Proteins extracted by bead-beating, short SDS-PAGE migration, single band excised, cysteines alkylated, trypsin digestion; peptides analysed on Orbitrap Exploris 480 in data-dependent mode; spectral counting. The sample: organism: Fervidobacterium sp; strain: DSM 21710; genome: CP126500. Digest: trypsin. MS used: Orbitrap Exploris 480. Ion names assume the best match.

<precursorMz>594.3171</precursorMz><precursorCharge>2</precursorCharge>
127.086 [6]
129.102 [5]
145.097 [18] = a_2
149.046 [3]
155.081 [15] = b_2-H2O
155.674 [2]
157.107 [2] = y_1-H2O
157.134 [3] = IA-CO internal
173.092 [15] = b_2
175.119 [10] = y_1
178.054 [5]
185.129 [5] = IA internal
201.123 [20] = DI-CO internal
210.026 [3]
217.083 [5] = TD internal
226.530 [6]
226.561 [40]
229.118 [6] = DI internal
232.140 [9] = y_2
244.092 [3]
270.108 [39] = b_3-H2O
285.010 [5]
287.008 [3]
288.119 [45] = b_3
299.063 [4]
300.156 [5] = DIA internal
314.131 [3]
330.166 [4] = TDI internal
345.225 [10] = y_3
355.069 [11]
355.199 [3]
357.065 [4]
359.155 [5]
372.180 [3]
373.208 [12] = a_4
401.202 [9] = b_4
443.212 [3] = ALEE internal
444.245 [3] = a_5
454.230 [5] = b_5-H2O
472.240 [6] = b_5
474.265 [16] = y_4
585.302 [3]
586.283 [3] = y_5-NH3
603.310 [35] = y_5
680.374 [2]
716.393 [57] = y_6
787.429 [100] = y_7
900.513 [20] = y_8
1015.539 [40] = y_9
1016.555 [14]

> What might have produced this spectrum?
ATDIALEELGR [99%]

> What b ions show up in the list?
b2, b3, b4 and b5.

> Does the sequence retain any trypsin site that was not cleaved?
No.